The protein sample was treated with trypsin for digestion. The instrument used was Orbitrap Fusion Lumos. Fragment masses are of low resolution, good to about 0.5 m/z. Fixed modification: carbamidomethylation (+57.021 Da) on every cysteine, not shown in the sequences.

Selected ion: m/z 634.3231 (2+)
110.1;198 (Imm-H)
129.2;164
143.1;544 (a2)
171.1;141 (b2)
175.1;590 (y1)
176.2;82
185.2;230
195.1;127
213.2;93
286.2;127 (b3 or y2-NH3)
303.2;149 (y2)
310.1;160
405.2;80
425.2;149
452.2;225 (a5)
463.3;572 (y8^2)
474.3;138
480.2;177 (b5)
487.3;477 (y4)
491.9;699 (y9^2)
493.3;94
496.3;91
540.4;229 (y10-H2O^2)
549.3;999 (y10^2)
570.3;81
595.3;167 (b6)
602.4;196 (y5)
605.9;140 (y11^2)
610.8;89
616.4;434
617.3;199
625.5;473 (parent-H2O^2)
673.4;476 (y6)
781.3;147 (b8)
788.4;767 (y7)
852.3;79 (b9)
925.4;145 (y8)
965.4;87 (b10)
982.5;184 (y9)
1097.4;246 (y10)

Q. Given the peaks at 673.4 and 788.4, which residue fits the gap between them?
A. Gap of 115.0 observed, consistent with residue mass 115.0 for aspartate (D).

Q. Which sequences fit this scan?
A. GIDGHDADAIKR - confident

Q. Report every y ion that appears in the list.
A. y1, y2, y4, y5, y6, y7, y8, y9, y10 and y11.

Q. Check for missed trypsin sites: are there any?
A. 1, namely after K11.

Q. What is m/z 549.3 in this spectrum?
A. Peak at m/z 549.3, assigned y10^2: the last 10 residues (DGHDADAIKR), charge 2+.